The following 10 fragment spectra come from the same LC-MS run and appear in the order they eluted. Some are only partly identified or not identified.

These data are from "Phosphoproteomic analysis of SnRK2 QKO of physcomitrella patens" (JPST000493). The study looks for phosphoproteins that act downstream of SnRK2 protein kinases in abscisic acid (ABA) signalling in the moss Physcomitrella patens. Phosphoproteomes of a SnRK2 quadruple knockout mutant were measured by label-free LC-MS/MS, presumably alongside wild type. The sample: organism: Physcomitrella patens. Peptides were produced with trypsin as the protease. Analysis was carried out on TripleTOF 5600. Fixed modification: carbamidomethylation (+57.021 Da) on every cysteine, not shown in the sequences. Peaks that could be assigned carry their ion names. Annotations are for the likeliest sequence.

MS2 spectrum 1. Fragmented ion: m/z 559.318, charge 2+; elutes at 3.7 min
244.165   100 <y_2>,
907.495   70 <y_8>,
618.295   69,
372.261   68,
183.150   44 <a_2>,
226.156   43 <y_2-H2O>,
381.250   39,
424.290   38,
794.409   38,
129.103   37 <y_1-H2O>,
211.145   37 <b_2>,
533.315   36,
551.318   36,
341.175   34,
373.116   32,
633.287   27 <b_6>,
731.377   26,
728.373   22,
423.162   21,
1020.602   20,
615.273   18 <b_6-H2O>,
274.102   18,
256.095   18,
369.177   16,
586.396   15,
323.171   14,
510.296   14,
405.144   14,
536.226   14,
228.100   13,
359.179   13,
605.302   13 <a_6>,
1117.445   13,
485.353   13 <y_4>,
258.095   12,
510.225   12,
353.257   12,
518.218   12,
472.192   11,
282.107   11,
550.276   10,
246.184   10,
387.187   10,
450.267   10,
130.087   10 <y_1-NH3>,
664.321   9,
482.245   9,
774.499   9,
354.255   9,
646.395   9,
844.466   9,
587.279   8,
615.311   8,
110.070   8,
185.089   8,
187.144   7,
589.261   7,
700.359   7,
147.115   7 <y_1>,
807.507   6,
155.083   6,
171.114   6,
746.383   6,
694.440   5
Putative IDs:
* IPSTSM[+15.9949]KLPK | 0.75
* IPSTSM[+15.9949]LKPK | 0.15

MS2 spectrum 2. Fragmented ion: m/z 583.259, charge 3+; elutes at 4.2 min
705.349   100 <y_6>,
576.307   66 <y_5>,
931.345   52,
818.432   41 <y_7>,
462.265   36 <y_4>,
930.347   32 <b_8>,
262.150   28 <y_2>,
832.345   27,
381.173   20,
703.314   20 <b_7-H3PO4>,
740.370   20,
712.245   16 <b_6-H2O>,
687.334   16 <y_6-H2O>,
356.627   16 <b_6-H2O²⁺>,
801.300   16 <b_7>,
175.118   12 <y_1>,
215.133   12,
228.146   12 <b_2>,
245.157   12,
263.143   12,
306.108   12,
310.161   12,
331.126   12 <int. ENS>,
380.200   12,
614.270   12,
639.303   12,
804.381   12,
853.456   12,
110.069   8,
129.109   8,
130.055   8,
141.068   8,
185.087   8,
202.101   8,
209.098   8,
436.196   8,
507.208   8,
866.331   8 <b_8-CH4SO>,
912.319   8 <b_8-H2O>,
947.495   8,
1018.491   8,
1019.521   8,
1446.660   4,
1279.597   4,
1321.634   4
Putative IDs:
* RAS[+79.9663]M[+15.9949]TSAEIENSLSR | 0.70
* RASM[+15.9949]T[+79.9663]SAEIENSLSR | 0.20
* RASM[+15.9949]TS[+79.9663]AEIENSLSR | 0.05

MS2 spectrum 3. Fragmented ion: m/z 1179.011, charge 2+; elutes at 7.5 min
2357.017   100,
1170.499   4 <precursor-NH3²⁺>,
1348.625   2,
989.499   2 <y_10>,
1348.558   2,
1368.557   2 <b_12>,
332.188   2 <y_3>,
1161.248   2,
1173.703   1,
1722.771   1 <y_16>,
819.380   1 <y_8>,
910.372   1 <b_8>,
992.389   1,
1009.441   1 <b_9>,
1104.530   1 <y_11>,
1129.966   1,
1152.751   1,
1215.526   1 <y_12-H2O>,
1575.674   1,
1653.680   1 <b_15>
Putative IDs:
* VSNNGYM[+15.9949]QVDEDGIDDASVNAK | 0.90
Modified residues: oxidation on M7; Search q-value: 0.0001

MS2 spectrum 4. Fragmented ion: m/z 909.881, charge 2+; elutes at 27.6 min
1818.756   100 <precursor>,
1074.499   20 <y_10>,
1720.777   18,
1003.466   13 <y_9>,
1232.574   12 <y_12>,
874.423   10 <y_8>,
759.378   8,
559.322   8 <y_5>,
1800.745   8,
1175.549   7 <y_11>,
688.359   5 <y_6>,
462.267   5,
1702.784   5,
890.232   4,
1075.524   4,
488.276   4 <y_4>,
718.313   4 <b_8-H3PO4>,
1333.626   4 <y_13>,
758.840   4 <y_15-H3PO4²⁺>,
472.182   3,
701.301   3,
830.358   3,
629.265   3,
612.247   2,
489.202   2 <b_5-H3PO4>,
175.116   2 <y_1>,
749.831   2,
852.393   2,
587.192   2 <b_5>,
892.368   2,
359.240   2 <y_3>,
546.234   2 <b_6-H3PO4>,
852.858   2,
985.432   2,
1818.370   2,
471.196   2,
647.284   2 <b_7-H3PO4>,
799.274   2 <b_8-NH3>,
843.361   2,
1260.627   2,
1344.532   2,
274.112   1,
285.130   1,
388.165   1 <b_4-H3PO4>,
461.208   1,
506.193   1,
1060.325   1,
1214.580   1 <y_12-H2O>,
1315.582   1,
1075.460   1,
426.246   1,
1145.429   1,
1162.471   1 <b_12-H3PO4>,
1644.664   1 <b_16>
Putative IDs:
* GFS[+79.9663]NTGTAEDAEAEAIR | 0.98
Modified residues: phosphorylation on S3; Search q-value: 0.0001

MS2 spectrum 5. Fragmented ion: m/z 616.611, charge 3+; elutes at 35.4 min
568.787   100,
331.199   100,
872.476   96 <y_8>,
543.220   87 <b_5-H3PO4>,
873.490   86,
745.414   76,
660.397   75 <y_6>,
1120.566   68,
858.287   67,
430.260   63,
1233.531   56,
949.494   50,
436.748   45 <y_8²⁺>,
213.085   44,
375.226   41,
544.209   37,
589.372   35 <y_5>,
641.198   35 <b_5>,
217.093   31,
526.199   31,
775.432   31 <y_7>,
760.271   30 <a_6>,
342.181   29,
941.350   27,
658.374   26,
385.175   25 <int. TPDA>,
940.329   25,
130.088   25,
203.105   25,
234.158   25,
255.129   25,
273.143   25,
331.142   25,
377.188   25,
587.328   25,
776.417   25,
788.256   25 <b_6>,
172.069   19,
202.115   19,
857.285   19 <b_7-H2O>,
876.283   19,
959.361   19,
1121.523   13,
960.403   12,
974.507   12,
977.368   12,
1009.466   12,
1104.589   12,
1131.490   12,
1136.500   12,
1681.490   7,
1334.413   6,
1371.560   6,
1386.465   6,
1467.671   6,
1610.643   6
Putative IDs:
* RDS[+79.9663]SDFSTPDATISLR | 0.50
* RDSS[+79.9663]DFSTPDATISLR | 0.40

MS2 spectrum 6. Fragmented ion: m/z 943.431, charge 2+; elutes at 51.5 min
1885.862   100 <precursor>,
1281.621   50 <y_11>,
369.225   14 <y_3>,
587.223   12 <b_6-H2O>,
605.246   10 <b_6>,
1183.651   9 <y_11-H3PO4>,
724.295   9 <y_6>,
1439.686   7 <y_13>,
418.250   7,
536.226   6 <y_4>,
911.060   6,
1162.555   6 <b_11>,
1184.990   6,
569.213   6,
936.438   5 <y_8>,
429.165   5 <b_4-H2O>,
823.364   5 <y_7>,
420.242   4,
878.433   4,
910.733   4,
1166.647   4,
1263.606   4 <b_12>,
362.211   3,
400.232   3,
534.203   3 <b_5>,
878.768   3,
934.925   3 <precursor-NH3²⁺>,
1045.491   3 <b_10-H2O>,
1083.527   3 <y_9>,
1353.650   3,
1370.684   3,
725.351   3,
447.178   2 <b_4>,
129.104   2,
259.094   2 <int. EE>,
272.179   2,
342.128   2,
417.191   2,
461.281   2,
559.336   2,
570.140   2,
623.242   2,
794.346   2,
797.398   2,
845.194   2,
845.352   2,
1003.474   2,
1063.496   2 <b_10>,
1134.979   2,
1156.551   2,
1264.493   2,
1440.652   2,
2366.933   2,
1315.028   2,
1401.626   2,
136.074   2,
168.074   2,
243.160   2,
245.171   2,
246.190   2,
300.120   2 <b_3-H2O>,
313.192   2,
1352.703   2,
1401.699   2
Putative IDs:
* STEESAPTFLVTSS[+79.9663]PPR | 0.95
Modified residues: phosphorylation on S14; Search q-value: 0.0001

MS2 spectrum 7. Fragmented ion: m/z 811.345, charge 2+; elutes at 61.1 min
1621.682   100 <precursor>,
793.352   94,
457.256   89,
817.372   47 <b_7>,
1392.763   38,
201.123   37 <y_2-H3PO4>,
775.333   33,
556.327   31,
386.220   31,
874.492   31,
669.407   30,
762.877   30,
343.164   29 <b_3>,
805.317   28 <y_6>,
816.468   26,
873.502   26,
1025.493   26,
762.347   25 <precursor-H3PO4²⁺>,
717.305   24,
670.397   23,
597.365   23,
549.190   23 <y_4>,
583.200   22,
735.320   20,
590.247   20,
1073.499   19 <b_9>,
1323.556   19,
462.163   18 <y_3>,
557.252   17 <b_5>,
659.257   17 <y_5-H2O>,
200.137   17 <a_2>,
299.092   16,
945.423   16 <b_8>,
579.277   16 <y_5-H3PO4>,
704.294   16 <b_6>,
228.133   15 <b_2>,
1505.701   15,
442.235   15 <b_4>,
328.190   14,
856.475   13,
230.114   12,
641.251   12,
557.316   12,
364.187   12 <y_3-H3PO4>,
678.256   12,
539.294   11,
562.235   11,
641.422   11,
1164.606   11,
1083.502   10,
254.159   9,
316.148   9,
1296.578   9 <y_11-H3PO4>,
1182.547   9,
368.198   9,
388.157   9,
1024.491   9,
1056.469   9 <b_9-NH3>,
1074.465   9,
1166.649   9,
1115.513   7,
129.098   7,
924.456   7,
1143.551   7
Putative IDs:
* NLDVDM[+15.9949]IQQSYT[+79.9663]V | 0.95
Modified residues: oxidation on M6 and phosphorylation on T12

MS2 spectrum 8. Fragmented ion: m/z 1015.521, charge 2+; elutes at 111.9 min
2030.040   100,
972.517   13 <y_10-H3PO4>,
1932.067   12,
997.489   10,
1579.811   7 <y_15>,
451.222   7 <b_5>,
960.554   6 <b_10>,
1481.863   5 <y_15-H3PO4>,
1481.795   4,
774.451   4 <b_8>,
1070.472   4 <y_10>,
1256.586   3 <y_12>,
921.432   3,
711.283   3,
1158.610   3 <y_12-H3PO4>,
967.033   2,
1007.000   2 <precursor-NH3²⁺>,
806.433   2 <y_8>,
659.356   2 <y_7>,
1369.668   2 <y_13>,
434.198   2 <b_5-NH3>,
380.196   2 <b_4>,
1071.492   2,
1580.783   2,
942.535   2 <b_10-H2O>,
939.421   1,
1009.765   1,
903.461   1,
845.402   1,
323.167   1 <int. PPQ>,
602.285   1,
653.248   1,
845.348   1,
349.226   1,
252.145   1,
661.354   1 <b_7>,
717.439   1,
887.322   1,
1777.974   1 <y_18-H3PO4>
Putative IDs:
* GPPQAPLLSVPS[+79.9663]FPSGSAIK | 0.75
* GPPQAPLLSVPSFPSGS[+79.9663]AIK | 0.05
* GPPQAPLLSVPSFPS[+79.9663]GSAIK | 0.05

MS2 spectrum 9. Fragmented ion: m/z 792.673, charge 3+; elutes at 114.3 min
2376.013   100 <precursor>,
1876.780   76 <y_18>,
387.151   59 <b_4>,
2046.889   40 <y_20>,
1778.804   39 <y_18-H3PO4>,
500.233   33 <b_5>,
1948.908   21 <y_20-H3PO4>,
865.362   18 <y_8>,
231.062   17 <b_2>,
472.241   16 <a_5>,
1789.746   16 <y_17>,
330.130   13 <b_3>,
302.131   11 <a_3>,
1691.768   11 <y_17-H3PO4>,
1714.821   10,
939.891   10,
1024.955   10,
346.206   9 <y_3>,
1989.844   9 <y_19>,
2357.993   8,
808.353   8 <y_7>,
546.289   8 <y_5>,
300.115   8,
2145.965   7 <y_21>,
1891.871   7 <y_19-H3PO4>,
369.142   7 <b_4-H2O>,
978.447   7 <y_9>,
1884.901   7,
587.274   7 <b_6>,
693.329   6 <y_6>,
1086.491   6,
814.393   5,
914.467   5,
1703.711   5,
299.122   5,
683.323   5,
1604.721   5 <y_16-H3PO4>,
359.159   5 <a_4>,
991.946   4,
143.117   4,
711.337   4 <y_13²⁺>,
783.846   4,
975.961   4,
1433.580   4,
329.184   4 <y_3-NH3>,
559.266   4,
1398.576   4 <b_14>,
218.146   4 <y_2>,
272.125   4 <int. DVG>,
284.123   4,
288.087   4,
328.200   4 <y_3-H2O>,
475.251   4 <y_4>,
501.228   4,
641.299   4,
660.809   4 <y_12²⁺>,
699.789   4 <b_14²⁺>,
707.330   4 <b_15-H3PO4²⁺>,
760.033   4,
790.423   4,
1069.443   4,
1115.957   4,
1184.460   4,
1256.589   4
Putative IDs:
* DDVGISSGS[+79.9663]GTRGELGDM[+15.9949]AEQAK | 0.55
* DDVGISS[+79.9663]GSGTRGELGDM[+15.9949]AEQAK | 0.35
* DDVGISSGSGT[+79.9663]RGELGDM[+15.9949]AEQAK | 0.05

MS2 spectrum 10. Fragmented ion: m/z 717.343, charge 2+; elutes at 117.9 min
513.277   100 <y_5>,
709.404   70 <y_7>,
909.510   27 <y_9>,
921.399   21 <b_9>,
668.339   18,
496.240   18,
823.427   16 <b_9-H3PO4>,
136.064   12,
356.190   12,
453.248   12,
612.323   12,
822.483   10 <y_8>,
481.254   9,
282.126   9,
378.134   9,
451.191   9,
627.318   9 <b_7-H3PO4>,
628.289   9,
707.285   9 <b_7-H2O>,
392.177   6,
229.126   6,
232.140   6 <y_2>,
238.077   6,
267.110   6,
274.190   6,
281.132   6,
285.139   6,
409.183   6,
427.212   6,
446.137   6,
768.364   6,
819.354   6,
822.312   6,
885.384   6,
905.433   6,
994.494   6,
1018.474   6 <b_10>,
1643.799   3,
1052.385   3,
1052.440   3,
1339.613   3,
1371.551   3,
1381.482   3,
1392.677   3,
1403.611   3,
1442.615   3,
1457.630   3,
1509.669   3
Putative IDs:
* T[+79.9663]QSGASLPVPPSGR | 0.55
* TQS[+79.9663]GASLPVPPSGR | 0.35